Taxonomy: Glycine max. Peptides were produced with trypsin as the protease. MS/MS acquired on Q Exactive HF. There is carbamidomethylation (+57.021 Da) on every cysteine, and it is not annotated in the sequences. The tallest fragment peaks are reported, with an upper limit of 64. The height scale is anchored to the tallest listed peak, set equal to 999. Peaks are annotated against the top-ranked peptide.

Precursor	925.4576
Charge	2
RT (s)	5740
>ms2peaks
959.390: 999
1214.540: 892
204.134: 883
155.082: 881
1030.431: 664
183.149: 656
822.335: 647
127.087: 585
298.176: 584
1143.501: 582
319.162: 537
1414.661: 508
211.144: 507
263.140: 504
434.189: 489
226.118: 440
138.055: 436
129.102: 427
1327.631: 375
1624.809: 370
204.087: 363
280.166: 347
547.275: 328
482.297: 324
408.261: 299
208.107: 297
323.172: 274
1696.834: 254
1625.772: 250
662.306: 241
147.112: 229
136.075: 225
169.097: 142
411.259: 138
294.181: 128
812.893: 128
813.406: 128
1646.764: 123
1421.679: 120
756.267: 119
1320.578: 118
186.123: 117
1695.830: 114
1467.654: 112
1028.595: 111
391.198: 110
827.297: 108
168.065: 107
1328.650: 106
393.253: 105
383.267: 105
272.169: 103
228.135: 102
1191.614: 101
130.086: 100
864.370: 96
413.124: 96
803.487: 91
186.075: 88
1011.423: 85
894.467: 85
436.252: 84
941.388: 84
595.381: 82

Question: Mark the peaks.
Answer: 147.112 [y1 +K] | 204.134 [y2 +G] | 319.162 [y3 +D] | 434.189 [y4 +D] | 547.275 [y5 +I] | 662.306 [y6 +D] | 822.335 [y7 +C] | 959.390 [y8 +H] | 1030.431 [y9 +A] | 1143.501 [y10 +L] | 1214.540 [y11 +A] | 1327.631 [y12 +L] | 1414.661 [y13 +S] | 1624.809 [y15 +PL] | 812.893 [y15(2+)] | 1695.830 [y16 +A] | 155.082 [b2 +GP] | 226.118 [b3 +A] | 323.172 [b4 +P] | 436.252 [b5 +L] | 1028.595 [b11] | 1646.764 [b16] | 129.102 [y1-H2O] | 130.086 [y1-NH3] | 186.123 [y2-H2O] | 941.388 [y8-H2O] | 208.107 [b3-H2O] | 127.087 [a2] | 408.261 [a5] | 169.097 [PA internal] | 183.149 [PL-CO internal] | 211.144 [PL internal] | 280.166 [PLS-H2O internal] | 298.176 [PLS internal] | 411.259 [PLSL internal] | 413.124 [HCD internal] | 482.297 [PLSLA internal] | 595.381 [PLSLAL internal]

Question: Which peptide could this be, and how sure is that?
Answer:
1) GPAPLSLALAHCDIDDGK - 99%

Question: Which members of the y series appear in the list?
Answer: y1, y2, y3, y4, y5, y6, y7, y8, y9, y10, y11, y12, y13, y15 and y16.

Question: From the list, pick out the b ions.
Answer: b2, b3, b4, b5, b11 and b16.

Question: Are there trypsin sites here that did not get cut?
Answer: No.

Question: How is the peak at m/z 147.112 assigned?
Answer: Ion: y1. m/z: 147.112. Corresponds to the last residue (K), charge 1+.